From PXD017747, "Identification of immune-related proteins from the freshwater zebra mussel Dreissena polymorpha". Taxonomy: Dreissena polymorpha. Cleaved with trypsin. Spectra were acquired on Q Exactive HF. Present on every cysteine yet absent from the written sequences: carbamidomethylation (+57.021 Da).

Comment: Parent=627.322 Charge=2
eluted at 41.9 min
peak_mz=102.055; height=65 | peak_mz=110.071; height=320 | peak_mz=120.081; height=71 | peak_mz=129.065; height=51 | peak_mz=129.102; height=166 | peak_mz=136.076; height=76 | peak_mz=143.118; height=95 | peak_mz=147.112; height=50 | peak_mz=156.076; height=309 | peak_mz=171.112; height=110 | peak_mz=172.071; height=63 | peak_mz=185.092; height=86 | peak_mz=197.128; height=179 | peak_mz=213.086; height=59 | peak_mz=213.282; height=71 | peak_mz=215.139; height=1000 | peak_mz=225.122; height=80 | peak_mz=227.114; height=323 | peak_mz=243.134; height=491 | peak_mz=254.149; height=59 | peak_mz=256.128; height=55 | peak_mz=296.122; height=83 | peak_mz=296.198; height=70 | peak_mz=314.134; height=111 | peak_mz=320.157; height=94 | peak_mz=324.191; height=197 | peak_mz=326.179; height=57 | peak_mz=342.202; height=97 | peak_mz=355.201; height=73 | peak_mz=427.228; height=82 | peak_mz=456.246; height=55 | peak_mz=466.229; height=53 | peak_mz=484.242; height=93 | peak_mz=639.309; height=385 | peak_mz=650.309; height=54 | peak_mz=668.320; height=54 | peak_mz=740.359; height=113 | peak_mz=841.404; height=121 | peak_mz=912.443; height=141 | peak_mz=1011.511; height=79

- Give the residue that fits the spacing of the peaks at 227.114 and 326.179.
  The spacing comes out at 99.065. That corresponds to valine (V), residue mass 99.068.

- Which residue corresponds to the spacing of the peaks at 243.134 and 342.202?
  Peak-to-peak difference 99.068; matches valine (V), residue mass 99.068.

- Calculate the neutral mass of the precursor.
  1252.629 Da, which is the difference m/z − 1.00728 multiplied by 2.

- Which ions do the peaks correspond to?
  215.139 a2, 243.134 b2, 639.309 y6, 227.114 y2, 110.071 immonium H, 156.076 y1, 324.191 b3-H2O, 912.443 y9, 841.404 y8, 740.359 y7, 314.134 internal-TPD, 171.112 internal-VA, 342.202 b3, 143.118 internal-VA-CO, 320.157 y6++, 484.242 internal-PDTVA, 185.092 internal-PD-CO, 296.122 internal-TPD-H2O, 427.228 y4, 225.122 b2-H2O, 1011.511 y10, 102.055 a1, 213.086 internal-PD, 326.179 y3

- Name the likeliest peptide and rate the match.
  EIVATTPDTVAH (99%)

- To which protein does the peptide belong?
  Jacalin-type lectin domain-containing protein (DPMN_031971, A0A9D4RJL3), residues 207 to 218; the same sequence is also encoded elsewhere (other genes: 3).